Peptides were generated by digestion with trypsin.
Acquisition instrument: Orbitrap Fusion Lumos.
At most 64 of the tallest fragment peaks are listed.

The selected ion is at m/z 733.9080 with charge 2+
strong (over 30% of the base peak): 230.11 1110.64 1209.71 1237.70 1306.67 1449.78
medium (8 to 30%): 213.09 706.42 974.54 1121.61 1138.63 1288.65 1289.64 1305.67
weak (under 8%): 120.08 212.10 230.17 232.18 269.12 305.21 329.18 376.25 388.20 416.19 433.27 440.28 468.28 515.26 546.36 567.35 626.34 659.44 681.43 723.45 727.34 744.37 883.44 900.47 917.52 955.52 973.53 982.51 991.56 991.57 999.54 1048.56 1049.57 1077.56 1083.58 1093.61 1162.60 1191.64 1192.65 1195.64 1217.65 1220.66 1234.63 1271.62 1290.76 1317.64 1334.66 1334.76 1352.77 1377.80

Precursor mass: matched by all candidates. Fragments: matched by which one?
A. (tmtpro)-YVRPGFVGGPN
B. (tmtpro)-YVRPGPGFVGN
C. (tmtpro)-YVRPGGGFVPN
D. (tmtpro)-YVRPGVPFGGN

Chosen: C ((tmtpro)-YVRPGGGFVPN).

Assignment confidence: 99%
Labelled peaks:
* 120.08 = Imm-F
* 212.10 = y(2)-H2O
* 213.09 = y(2)-NH3
* 230.11 = y(2)
* 269.12 = internal PGGG
* 305.21 = intact tag
* 329.18 = y(3)
* 416.19 = internal PGGGF
* 440.28 = a(1)
* 468.28 = b(1)
* 515.26 = internal PGGGFV
* 567.35 = b(2)
* 706.42 = b(3)-NH3
* 723.45 = b(3)
* 727.34 = y(8)-NH3
* 744.37 = y(8)
* 883.44 = y(9)-NH3
* 900.47 = y(9)
* 917.52 = b(6)-NH3
* 974.54 = b(7)-NH3
* 982.51 = y(10)-NH3
* 991.57 = b(7)
* 999.54 = y(10)
* 1110.64 = a(8)
* 1121.61 = b(8)-NH3
* 1138.63 = b(8)
* 1209.71 = a(9)
* 1237.70 = b(9)
* 1334.76 = b(10)